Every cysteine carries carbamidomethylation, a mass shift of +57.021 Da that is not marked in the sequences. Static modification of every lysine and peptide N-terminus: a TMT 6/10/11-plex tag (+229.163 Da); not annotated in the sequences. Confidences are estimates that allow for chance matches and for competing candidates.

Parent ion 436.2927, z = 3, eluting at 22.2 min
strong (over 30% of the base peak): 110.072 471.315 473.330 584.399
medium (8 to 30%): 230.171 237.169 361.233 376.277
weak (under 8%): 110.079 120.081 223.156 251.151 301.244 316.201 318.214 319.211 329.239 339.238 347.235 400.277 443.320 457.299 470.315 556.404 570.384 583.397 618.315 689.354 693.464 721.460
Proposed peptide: VAALHLPK
Reliability: confident
Next best: none in contention
Modified residues: only the fixed ones
Molecular formula: C56[13C]8H109N13[15N]2O13
Explained intensity: 93%
Cleavages seen: 7 of 7
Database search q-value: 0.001
Protein match: Adenosylhomocysteinase (CHLRE_03g204250v5, A8IXE0)
Organism: Chlamydomonas reinhardtii
Neutral mass: 1305.856 Da
Assignments: 110.072 -> immonium H | 223.156 -> int LH-CO | 230.171 -> whole tag | 237.169 -> y2++ | 251.151 -> int LH | 301.244 -> a1 | 329.239 -> b1 | 361.233 -> b5++ | 376.277 -> y1 | 400.277 -> b2 | 443.320 -> a3 | 457.299 -> b7-H2O++ | 471.315 -> b3 | 473.330 -> y2 | 556.404 -> a4 | 584.399 -> b4 | 693.464 -> a5 | 721.460 -> b5

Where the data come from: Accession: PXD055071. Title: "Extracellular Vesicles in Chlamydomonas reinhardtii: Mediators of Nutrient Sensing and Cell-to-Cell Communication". Taxonomy: Chlamydomonas reinhardtii. Conditions of this sample: material: extracellular vesicles from culture medium. The proteins were cleaved with trypsin. Measured on Orbitrap Fusion (HCD).